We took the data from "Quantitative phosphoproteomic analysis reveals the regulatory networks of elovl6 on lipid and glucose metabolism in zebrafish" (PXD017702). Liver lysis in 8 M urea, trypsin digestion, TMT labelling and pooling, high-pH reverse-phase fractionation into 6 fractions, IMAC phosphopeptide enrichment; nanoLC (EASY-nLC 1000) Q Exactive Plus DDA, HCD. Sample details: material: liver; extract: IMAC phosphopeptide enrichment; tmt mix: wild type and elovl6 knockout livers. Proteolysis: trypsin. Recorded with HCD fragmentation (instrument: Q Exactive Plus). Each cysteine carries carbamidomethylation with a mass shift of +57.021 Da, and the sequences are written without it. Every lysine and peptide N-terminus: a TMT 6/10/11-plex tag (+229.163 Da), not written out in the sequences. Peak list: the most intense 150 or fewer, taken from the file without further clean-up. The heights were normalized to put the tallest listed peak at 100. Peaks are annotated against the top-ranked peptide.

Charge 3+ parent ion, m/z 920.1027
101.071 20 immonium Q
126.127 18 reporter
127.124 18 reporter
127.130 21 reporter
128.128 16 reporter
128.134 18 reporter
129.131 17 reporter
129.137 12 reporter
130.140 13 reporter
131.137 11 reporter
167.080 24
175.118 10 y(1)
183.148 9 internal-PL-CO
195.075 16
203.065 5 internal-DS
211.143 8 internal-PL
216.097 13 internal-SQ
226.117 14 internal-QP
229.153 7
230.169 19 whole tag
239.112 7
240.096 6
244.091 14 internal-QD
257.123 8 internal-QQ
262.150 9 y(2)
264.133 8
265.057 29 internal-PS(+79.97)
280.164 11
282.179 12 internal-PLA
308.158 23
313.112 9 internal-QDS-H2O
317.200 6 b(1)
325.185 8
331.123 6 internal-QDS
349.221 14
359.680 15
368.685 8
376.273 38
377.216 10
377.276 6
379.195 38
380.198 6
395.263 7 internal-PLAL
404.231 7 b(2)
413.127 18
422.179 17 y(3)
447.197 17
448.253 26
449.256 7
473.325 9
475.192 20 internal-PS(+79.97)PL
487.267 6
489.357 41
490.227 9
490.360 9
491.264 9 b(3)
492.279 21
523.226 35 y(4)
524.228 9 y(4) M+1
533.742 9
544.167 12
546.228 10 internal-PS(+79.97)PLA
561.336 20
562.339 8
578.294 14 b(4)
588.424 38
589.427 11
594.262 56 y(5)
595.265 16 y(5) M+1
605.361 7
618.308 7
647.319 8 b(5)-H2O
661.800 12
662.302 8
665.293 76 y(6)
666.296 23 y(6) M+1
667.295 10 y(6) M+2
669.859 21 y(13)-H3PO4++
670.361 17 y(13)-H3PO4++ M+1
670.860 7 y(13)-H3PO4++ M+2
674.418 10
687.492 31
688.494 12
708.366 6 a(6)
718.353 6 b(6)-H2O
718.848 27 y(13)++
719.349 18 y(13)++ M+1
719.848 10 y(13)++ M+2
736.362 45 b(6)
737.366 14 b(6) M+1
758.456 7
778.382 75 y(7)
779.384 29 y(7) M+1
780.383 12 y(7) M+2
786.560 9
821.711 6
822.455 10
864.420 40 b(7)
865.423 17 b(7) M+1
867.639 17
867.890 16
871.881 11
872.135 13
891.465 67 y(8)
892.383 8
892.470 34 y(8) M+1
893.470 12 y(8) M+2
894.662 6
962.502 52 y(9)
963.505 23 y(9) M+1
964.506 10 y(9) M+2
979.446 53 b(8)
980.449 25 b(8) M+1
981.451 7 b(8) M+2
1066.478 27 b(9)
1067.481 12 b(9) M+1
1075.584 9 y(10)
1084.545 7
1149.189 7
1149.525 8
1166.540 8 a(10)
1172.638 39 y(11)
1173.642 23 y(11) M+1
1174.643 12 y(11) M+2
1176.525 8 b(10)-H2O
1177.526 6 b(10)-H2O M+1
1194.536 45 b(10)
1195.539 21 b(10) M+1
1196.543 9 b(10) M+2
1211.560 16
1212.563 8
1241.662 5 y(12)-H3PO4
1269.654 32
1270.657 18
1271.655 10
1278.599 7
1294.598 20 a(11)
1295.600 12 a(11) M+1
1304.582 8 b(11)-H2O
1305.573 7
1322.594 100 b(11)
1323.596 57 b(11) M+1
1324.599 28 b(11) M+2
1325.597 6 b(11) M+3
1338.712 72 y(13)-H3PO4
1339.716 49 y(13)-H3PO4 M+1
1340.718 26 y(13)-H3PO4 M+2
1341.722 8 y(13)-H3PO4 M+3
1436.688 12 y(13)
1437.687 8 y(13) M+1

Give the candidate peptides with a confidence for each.
SSSSSAQDSQQPS(+79.97)PLALLAATCSR
Match confidence: 99%

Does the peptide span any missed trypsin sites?
Zero.